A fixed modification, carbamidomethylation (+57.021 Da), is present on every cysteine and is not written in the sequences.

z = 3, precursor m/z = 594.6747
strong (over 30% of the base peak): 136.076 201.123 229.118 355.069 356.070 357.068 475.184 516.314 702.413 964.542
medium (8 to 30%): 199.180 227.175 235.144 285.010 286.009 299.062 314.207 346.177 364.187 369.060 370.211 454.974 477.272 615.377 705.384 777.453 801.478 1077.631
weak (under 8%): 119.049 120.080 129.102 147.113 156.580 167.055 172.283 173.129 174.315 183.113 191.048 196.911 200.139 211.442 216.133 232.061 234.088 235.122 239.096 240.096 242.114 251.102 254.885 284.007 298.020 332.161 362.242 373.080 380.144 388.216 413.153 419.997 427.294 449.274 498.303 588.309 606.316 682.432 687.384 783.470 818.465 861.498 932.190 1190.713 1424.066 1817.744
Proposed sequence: VEYSLLIYVSVPGSKK [confident]
Precursor error: +2.7 ppm | From protein: Thioredoxin-interacting protein (TXNIP, Q9H3M7) | Organism: Homo sapiens
Assigned peaks:
* 516.31 = y5+
* 964.54 = y9+
* 201.12 = a2+
* 136.08 = immonium Y
* 702.41 = y7+
* 229.12 = b2+
* 801.48 = y8+
* 1077.63 = y10+
* 370.21 = int. PGSK
* 777.45 = y14++
* 705.38 = b6+
* 364.19 = a3+
* 615.38 = y6+
* 227.18 = int. LL
* 314.21 = int. SLL
* 199.18 = int. LL-CO
* 477.27 = int. YSLL
* 129.10 = y1-H2O+
* 216.13 = int. SK
* 818.47 = b7+
* 1190.71 = y11+
* 380.14 = int. EYS
* 783.47 = y8-H2O+
* 687.38 = b6-H2O+
* 251.10 = int. YS
* 147.11 = y1+
* 498.30 = y5-H2O+
* 427.29 = int. SLLI
* 362.24 = y3+
* 242.11 = int. PGS

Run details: Sampled organism(s): Homo sapiens. Protease: trypsin. Ions fragmented via HCD.